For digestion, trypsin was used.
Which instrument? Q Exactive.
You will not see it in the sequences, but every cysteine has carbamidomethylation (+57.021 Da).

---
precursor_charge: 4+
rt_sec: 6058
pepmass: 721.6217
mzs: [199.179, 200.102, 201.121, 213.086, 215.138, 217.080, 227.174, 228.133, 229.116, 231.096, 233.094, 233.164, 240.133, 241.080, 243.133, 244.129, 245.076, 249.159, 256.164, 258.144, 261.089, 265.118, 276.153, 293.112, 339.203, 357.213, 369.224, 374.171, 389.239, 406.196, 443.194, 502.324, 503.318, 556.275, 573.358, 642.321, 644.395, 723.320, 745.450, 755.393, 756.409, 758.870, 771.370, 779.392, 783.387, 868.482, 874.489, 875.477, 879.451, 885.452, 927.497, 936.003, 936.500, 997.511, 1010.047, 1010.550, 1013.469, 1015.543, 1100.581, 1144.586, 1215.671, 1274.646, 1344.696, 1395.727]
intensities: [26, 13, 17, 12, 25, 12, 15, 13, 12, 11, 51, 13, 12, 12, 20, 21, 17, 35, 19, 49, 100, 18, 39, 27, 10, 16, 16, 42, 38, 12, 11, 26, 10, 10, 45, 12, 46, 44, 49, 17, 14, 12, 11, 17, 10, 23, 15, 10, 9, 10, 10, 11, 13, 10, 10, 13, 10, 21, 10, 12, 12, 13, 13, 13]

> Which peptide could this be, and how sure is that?
  MELYESLFIIRPSVSDEETAALIEK	confident, 99%

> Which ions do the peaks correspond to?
{"y2": 276.15, "y3": 389.24, "y4": 502.32, "y5": 573.36, "y6": 644.40, "y7": 745.45, "y8": 874.49, "y16++": 879.45, "y17++": 936.00, "b2": 261.09, "b3": 374.17, "b8": 1013.47, "b11": 1395.73, "y2-H2O": 258.14, "y17-NH3++": 927.50, "y20-H2O++": 1100.58, "a2": 233.09, "int II-CO": 199.18, "int SL": 201.12, "int ET-H2O": 213.09, "int EL-CO": 215.14, "int ES": 217.08, "int II": 227.17, "int ET": 231.10, "int EL": 243.13, "int TAA": 244.13, "int DE": 245.08, "int AAL": 256.16, "int YE-CO": 265.12, "int YE": 293.11, "int TAAL": 357.21, "int ELY": 406.20, "y17++ isotope": 936.50}

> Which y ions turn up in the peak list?
y2, y3, y4, y5, y6, y7, y8, y16 and y17.

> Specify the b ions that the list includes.
b2, b3, b8 and b11.

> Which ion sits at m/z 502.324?
m/z 502.324 is y4: the last 4 residues (LIEK), charge 1+.